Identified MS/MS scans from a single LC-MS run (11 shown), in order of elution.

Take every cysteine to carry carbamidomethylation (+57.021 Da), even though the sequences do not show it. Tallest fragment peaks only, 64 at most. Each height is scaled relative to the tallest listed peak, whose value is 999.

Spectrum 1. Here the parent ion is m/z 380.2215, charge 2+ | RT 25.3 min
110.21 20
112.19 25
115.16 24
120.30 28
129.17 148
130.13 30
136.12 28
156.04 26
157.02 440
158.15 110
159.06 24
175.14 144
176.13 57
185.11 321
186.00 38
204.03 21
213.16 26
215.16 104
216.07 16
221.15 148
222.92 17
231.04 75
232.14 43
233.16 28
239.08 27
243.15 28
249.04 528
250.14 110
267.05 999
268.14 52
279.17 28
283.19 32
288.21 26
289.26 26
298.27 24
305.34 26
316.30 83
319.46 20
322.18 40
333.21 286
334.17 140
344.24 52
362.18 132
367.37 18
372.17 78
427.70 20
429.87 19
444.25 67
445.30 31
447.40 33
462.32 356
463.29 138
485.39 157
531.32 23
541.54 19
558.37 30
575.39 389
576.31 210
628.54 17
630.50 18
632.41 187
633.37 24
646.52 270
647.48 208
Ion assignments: 175.14 y(1) | 333.21 y(3) | 462.32 y(4) | 575.39 y(5) | 288.21 y(5)(2+) | 646.52 y(6) | 185.11 b(2) | 298.27 b(3) | 215.16 y(2)-17 | 316.30 y(3)-17 | 444.25 y(4)-18 | 558.37 y(5)-17 | 157.02 a(2) or y(1)-18 | 463.29 y(4)+i
Best hit: IAIETGR
Estimated confidence: secure, 99%
Not ruled out: -
Modified residues: none
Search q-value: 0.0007
Residues whose order the peaks leave open: T5-G6

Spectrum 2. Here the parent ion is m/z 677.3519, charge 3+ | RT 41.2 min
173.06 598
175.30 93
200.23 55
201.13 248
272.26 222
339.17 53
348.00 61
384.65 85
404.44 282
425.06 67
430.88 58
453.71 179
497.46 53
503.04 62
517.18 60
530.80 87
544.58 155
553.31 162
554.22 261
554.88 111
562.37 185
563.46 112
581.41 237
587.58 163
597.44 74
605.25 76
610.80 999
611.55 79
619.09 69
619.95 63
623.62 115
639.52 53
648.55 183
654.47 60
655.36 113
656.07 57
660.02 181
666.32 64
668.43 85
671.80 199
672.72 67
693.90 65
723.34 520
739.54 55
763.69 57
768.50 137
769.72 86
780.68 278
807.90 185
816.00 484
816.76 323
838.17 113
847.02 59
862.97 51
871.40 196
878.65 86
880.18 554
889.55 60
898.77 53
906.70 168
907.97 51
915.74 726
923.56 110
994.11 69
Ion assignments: 175.30 y(1) | 639.52 y(5) | 497.46 y(8)(2+) | 554.22 y(9)(2+) | 619.09 y(10)(2+) | 654.47 y(11)(2+) | 780.68 y(13)(2+) | 816.00 y(14)(2+) | 544.58 y(14)(3+) | 880.18 y(15)(2+) | 915.74 y(16)(2+) | 610.80 y(16)(3+) | 648.55 y(17)(3+) | 201.13 b(2) | 272.26 b(3) | 923.56 b(9) | 597.44 b(11)(2+) | 847.02 b(16)(2+) | 906.70 y(16)-18(2+) | 838.17 b(16)-18(2+) | 173.06 a(2) | 723.34 b(7) or y(12)(2+)
Best hit: SLAQADHAENRVVTSIYR
Estimated confidence: secure, 99%
Not ruled out: -
Modified residues: none
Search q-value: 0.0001
Residues whose order the peaks leave open: D6-H7, T14-I16

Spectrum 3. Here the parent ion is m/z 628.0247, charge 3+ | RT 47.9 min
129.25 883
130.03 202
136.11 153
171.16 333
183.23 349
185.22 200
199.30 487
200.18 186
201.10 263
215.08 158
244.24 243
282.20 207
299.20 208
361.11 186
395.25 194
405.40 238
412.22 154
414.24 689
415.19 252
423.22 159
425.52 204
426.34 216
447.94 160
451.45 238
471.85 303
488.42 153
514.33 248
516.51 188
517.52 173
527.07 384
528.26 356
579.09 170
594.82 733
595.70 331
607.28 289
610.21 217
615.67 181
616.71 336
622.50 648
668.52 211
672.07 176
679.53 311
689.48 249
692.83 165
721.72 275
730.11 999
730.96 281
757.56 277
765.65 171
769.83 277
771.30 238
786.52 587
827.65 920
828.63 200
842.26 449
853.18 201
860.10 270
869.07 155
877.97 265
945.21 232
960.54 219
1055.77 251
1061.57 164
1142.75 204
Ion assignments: 516.51 y(5) | 615.67 y(6) | 1142.75 y(11) | 692.83 y(13)(2+) | 842.26 y(16)(2+) | 877.97 y(17)(2+) | 471.85 b(9)(2+) | 129.25 y(1)-18 | 183.23 b(2)-17 | 282.20 b(3)-17 | 299.20 b(3) or y(3)-18 | 414.24 b(8)(2+) or y(8)(2+) | 827.65 y(8) or b(8) | 1055.77 b(10) or y(10) | 622.50 prec-18(3+)
Best hit: KAVAELKSDIPDVQAGIK
Estimated confidence: secure, 99%
Not ruled out: -
Modified residues: none
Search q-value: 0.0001
Residues whose order the peaks leave open: V3-E5, L6-K7, S8-D9, I10-D12, Q14-K18

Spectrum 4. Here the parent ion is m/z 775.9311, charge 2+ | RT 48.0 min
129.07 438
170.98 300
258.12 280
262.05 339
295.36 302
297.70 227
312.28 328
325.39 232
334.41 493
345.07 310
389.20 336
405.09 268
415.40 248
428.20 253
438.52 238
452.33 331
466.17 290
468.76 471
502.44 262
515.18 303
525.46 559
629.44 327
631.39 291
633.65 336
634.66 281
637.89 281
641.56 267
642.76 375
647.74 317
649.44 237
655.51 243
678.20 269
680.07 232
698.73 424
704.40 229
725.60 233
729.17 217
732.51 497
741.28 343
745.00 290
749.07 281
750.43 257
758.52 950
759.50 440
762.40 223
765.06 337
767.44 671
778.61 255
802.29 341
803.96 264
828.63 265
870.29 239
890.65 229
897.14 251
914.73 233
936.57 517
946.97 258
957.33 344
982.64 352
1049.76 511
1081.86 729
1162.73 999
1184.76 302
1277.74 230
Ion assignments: 389.20 y(3) | 502.44 y(4) | 778.61 y(6) | 647.74 y(11)(2+) | 725.60 y(12)(2+) | 936.57 b(8) | 1049.76 b(9) | 525.46 b(9)(2+) | 1162.73 b(10) | 258.12 b(2) or y(2)-17
Best hit: TRTETALYILNQK
Estimated confidence: probable, 90%
Not ruled out: -
Modified residues: none
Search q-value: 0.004
Residues whose order the peaks leave open: T3-L7, N11-K13

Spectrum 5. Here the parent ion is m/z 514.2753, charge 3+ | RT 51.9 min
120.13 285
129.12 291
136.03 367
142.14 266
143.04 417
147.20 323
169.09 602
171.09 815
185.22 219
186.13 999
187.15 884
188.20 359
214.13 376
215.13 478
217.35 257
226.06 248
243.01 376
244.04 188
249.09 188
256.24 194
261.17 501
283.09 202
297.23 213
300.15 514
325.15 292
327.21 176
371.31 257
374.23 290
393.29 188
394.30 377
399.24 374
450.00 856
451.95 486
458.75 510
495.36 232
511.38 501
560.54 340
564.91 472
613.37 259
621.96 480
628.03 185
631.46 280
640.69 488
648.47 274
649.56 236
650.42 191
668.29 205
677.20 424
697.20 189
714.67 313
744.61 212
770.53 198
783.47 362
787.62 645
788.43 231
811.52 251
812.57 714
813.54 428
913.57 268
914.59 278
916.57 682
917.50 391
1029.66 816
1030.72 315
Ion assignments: 147.20 y(1) | 261.17 y(2) | 374.23 y(3) | 511.38 y(4) | 256.24 y(4)(2+) | 787.62 y(6) | 394.30 y(6)(2+) | 916.57 y(7) | 458.75 y(7)(2+) | 1029.66 y(8) | 564.91 y(9)(2+) | 621.96 y(10)(2+) | 714.67 y(12)(2+) | 171.09 b(2) | 129.12 y(1)-18 | 770.53 y(6)-17 | 495.36 b(5)-17 | 640.69 y(5) or b(11)(2+) | 120.13 Imm-F | 788.43 y(6)+i | 917.50 y(7)+i
Best hit: LGQNVIEFEHLNK
Estimated confidence: secure, 99%
Not ruled out: -
Modified residues: none
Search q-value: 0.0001
Residues whose order the peaks leave open: F8-E9

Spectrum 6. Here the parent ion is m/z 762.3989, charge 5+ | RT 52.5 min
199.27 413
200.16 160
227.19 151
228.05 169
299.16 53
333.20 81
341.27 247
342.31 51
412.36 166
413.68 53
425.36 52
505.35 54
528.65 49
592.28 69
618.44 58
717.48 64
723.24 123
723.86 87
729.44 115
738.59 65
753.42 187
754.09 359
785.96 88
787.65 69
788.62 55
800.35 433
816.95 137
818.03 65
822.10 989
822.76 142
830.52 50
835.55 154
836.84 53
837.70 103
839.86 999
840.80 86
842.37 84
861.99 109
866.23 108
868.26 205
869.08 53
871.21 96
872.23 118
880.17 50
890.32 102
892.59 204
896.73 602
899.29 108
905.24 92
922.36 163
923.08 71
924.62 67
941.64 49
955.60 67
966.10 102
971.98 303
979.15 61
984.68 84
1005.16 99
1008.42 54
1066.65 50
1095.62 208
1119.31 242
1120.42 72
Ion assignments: 333.20 y(3) | 505.35 y(5) | 618.44 y(6) | 413.68 y(8)(2+) | 787.65 y(16)(2+) | 1095.62 y(33)(3+) | 1119.31 y(34)(3+) | 227.19 b(2) | 341.27 b(3) | 896.73 b(9) | 199.27 a(2)
Best hit: IINLASGQVSIQHGLKGPNHAVVTACSTGAHAIGDASR
Estimated confidence: probable, 90%
Not ruled out: -
Modified residues: only the fixed ones
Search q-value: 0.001
Residues whose order the peaks leave open: S6-V9, S10-V22, V23-A30, H31-A32, G34-D35, A36-R38

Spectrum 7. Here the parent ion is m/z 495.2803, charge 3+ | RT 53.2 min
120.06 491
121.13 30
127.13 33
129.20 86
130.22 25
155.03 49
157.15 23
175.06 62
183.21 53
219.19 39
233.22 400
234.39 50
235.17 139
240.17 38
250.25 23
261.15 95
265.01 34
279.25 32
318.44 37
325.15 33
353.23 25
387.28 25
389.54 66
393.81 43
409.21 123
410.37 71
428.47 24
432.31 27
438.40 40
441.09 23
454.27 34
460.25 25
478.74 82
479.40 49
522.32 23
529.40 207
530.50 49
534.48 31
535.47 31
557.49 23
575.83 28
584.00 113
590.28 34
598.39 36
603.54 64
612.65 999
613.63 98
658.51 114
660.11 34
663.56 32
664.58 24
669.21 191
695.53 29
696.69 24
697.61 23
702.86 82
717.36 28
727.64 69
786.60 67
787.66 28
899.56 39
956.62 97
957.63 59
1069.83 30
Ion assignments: 432.31 y(4) | 529.40 y(5) | 658.51 y(6) | 786.60 y(7) | 393.81 y(7)(2+) | 899.56 y(8) | 956.62 y(9) | 1069.83 y(10) | 535.47 y(10)(2+) | 584.00 y(11)(2+) | 612.65 y(12)(2+) | 669.21 y(13)(2+) | 261.15 b(2) | 318.44 b(3) | 233.22 a(2) | 478.74 b(9)(2+) or y(9)(2+) | 120.06 Imm-F | 530.50 y(5)+i | 787.66 y(7)+i | 957.63 y(9)+i
Best hit: FLGPIGLKEPAGER
Estimated confidence: secure, 99%
Not ruled out: -
Modified residues: none
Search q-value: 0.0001
Residues whose order the peaks leave open: A11-R14

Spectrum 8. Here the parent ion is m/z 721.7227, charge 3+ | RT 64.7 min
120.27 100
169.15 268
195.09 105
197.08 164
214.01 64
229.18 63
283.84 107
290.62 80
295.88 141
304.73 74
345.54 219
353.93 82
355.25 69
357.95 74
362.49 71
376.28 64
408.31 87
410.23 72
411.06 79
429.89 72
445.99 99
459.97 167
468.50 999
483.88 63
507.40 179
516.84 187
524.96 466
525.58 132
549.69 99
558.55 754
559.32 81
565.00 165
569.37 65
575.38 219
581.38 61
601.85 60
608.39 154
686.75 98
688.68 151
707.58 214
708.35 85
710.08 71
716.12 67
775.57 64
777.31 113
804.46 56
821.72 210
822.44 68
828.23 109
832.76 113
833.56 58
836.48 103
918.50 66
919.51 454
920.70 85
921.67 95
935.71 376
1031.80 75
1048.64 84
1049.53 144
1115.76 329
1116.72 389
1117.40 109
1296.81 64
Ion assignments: 575.38 y(5) | 688.68 y(6) | 775.57 y(7) | 832.76 y(8) | 919.51 y(9) | 1115.76 y(11) | 558.55 y(11)(2+) | 408.31 b(4) | 507.40 b(5) | 608.39 b(6) | 304.73 b(6)(2+) | 707.58 b(7) | 821.72 b(8) | 468.50 b(9)(2+) | 1048.64 b(10) | 524.96 b(10)(2+) | 549.69 y(11)-18(2+) | 804.46 b(8)-17 | 918.50 b(9)-17 | 195.09 b(2) or y(3)(2+) | 935.71 b(9) or y(18)(2+) | 716.12 prec-18(3+) | 920.70 y(9)+i
Best hit: HGVNVTVNNLPVSGSIGETLR
Estimated confidence: secure, 99%
Not ruled out: -
Modified residues: none
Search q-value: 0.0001
Residues whose order the peaks leave open: H1-N4, P11-V12, G17-R21

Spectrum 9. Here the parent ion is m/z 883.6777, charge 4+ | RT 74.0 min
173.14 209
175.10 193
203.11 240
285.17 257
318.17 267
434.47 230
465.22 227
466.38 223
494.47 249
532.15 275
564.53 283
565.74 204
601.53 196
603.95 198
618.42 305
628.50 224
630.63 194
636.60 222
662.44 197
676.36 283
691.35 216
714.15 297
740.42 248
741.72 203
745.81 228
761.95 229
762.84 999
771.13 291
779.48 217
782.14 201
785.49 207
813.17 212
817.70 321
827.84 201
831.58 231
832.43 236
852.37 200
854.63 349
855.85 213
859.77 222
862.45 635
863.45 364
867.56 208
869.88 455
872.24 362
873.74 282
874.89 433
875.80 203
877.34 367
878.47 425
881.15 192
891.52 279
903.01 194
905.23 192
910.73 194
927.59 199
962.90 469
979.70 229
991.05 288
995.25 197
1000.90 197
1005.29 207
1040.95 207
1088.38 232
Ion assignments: 854.63 y(7) | 962.90 y(18)(2+) | 203.11 b(2) | 318.17 b(3) | 465.22 b(4) | 877.34 b(8) | 1040.95 b(20)(2+) | 175.10 y(1) or a(2) | 1005.29 b(9) or b(19)(2+)
Best hit: AMDFVQGQQTSGASSISQWAAVAALDGTQEHLAR
Estimated confidence: probable, 90%
Not ruled out: -
Modified residues: none
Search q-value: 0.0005
Residues whose order the peaks leave open: A1-M2, V5-Q8, Q9-I16, S17-A20, A21-G27, T28-R34

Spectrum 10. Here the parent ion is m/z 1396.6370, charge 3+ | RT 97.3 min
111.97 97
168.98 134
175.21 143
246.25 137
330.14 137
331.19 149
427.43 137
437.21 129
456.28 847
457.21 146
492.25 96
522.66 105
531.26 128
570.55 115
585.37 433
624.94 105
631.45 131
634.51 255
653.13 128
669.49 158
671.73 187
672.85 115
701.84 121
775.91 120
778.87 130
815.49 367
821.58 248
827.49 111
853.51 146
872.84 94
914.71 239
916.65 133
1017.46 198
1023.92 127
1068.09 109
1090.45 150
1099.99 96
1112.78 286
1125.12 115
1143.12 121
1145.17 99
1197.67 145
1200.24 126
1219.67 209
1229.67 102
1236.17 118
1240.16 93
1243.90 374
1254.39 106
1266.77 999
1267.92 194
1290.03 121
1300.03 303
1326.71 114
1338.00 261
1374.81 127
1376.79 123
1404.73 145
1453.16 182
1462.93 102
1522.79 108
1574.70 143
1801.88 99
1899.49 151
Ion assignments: 175.21 y(1) | 246.25 y(2) | 456.28 y(4) | 585.37 y(5) | 815.49 y(7) | 914.71 y(8) | 1266.77 y(12) | 1338.00 y(13) | 669.49 y(13)(2+) | 1522.79 y(15) | 1145.17 y(21)(2+) | 1374.81 b(13) | 1574.70 b(15) | 331.19 b(3)-18 | 457.21 y(4)+i | 1267.92 y(12)+i
Best hit: MGCDWHGTSADGVTVEPVYCLGLCANAPAALVDDEPLAR
Estimated confidence: probable, 90%
Not ruled out: -
Modified residues: only the fixed ones
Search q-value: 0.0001
Residues whose order the peaks leave open: M1-V13, T14-V15, E16-V18, Y19-C24, A25-N26, P28-L31, P36-L37

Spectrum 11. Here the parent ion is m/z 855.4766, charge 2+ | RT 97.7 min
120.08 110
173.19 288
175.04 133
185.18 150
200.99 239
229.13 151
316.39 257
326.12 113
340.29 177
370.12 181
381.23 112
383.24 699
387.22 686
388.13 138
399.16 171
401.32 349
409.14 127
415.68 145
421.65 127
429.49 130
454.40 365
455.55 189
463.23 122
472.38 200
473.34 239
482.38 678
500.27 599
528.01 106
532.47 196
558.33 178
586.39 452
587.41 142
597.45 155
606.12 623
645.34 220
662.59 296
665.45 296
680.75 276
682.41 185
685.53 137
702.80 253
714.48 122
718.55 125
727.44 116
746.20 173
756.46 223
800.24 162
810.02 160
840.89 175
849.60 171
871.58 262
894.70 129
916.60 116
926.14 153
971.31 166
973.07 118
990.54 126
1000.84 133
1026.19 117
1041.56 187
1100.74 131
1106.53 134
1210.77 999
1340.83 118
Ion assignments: 175.04 y(1) | 473.34 y(5) | 586.39 y(6) | 685.53 y(7) | 756.46 y(8) | 871.58 y(9) | 1210.77 y(12) | 606.12 y(12)(2+) | 662.59 y(13)(2+) | 173.19 b(2) | 387.22 b(4) | 500.27 b(5) | 597.45 b(6) | 482.38 b(5)-18 | 1106.53 b(11)-18 | 472.38 a(5) | 682.41 a(7) | 388.13 b(4)+i | 587.41 y(6)+i
Best hit: ATVDLPLEDAVLGGALR
Estimated confidence: secure, 99%
Not ruled out: -
Modified residues: none
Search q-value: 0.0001
Residues whose order the peaks leave open: A1-T2, V3-D4, L7-E8, G13-L16

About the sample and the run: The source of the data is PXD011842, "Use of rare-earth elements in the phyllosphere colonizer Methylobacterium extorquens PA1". The sample material stems from Methylorubrum extorquens PA1. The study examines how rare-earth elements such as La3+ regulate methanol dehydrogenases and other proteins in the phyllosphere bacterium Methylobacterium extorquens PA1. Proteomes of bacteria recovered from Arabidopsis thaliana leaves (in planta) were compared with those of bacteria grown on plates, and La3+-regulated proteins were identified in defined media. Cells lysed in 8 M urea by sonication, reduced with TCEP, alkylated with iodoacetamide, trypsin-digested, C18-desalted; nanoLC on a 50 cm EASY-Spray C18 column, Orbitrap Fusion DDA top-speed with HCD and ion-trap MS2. Experimental condition: strain: PA1; material: bacterial cells. The protease used was trypsin. Setup: Orbitrap Fusion, HCD. Fragment masses are of low resolution, good to about 0.5 m/z.